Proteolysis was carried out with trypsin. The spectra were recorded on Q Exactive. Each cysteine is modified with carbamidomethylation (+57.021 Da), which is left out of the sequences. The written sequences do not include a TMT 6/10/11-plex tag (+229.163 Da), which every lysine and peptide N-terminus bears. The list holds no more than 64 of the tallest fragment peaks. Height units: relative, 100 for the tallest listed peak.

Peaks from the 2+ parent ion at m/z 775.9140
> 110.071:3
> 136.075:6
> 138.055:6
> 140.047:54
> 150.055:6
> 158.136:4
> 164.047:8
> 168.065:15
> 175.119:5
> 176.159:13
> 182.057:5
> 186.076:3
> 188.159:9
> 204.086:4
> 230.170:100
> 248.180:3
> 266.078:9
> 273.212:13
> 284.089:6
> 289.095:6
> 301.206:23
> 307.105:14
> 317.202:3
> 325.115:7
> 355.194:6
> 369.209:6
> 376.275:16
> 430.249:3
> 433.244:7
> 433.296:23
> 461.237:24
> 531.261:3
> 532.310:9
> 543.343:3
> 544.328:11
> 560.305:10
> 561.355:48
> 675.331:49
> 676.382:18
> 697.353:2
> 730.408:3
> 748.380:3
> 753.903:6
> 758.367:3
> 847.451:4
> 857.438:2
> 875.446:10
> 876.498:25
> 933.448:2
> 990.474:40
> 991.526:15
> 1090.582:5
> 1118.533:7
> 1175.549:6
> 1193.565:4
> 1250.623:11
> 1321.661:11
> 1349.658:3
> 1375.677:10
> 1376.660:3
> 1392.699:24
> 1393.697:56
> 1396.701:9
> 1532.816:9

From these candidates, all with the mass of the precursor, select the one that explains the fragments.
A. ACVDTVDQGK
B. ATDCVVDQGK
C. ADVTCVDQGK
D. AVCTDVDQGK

Choice A (ACVDTVDQGK). Ion matches (b and y): 16 for A, 10 for B, 10 for C and 12 for D.

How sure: 99%
Fragment annotation: 376.275 y1, 433.296 y2, 561.355 y3, 676.382 y4, 876.498 y6, 991.526 y7, 1090.582 y8, 1250.623 y9, 301.206 b1, 461.237 b2, 560.305 b3, 675.331 b4, 875.446 b6, 990.474 b7, 1118.533 b8, 1175.549 b9, 543.343 y3-H2O, 544.328 y3-NH3, 758.367 b5-H2O, 857.438 b6-H2O, 273.212 a1, 433.244 a2, 532.310 a3, 847.451 a6, 230.170 tag ion